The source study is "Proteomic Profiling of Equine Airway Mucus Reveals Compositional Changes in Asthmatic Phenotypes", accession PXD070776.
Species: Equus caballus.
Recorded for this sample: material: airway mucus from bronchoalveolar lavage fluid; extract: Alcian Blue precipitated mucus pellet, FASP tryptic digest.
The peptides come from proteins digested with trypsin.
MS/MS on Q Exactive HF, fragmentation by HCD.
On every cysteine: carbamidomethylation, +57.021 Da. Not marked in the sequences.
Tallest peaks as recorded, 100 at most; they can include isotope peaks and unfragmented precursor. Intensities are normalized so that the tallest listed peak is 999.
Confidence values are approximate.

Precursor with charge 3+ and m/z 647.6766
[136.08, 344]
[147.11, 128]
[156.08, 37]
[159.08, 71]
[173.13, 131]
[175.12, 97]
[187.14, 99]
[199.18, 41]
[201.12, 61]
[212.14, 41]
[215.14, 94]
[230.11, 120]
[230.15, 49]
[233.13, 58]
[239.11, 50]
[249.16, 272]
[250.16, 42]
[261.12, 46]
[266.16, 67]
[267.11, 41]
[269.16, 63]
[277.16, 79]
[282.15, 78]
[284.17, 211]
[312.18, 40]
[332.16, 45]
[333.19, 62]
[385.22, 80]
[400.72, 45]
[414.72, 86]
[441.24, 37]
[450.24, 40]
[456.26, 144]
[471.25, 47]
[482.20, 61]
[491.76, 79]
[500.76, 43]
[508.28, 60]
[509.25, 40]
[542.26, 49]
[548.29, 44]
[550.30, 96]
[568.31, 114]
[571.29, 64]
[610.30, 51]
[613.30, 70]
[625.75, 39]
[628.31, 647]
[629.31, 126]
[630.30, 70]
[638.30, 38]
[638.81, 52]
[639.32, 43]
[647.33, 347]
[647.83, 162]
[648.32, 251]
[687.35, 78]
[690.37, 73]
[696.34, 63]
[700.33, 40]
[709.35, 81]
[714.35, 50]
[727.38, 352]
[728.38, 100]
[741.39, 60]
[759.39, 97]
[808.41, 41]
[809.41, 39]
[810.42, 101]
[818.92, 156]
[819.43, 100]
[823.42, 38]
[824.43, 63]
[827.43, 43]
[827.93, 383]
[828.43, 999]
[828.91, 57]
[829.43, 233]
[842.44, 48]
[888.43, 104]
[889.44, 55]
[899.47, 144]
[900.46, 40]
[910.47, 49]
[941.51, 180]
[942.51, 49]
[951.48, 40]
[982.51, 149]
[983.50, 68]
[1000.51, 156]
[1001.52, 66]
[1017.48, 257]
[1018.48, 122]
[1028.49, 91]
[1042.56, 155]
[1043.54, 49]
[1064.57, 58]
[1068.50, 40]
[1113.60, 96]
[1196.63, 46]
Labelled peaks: 828.43 [b_8], 628.31 [y_6], 827.93 [y_16++], 727.38 [y_7], 136.08 [immonium Y], 829.43 [b_8 13C], 284.17 [y_2], 941.51 [y_9], 818.92 [y_16-H2O++], 1000.51 [b_10], 1042.56 [y_10], 982.51 [b_10-H2O], 899.47 [b_9], 456.26 [y_4], 173.13 [int(TV-CO)], 147.11 [y_1], 629.31 [y_6 13C], 568.31 [b_6], 810.42 [b_8-H2O], 728.38 [y_7 13C], 819.43 [y_16-H2O++ 13C], 187.14 [int(TL-CO)], 550.30 [b_6-H2O], 1113.60 [b_11], 215.14 [int(TL)], 414.72 [b_8++], 385.22 [y_3], 491.76 [b_10-H2O++], 687.35 [y_13++], 282.15 [int(PPS)], 159.08 [b_2], 613.30 [int(PPSPYA)], 983.50 [b_10-H2O 13C], 266.16 [y_2-H2O], 1001.52 [b_10 13C], 571.29 [y_5], 269.16 [b_3-H2O], 333.19 [b_7++], 201.12 [int(TV)], 233.13 [int(PY-CO)], 610.30 [y_6-H2O], 239.11 [int(TH)], 542.26 [int(PPSPY)], 942.51 [y_9 13C], 230.15 [int(TK)], 471.25 [y_9++], 1196.63 [b_12-H2O], 261.12 [int(PY)], 332.16 [int(PYA)], 548.29 [b_11-H2O++], 500.76 [b_10++], 212.14 [int(TK-H2O)], 900.46 [b_9 13C], 450.24 [b_9++], 441.24 [b_9-H2O++]
Rank 1: GTKPPSPYATLTVGDATHK [99%]
Chemical formula: C86H137N23O28; Monoisotopic mass: 1940.0003 Da; Backbone bonds with an ion: 15 of 18; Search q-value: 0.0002; Protein's organism: Equus caballus; Observed mass: 1940.008 Da; Stretches of unproven order: G1-T2, P4-S6
Further peaks fit a co-eluting peptide: TQIQSVEPYTK/2 at m/z 647.34, with 230.11 [b_2], 508.28 [y_4], 823.42 [y_7], 951.48 [y_8], 1064.57 [y_9]